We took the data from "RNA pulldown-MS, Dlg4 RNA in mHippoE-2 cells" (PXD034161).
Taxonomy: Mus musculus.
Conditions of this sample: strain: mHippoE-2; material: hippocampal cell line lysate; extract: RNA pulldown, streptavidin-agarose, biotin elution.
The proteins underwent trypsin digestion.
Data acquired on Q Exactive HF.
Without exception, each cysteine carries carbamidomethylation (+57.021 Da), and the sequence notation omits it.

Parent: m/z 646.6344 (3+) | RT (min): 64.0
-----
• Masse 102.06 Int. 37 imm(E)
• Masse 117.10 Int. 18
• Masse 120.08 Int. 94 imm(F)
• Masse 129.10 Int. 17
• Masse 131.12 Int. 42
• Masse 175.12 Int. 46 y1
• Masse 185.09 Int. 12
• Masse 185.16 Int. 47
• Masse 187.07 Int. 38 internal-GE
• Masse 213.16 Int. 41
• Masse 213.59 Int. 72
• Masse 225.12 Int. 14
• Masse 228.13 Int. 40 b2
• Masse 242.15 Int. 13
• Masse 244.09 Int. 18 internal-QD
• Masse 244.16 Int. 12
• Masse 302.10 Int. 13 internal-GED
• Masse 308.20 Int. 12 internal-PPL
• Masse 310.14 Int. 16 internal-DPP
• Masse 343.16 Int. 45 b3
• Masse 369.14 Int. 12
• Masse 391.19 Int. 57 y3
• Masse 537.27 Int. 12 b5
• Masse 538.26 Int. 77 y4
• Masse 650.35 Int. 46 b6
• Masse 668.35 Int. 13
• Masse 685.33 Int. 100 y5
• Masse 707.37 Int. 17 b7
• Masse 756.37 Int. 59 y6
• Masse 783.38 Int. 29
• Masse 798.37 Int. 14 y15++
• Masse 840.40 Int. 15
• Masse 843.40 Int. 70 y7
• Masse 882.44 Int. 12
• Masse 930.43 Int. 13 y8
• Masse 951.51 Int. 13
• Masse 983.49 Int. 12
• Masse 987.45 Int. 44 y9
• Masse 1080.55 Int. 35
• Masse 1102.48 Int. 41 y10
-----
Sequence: VQDPPLGEDGSSAFFSER
Est. probability: 99%
Lower-ranked matches: none close
PTMs: none
Calculated monoisotopic mass: 1936.8803 Da
Share of listed intensity explained: 68%
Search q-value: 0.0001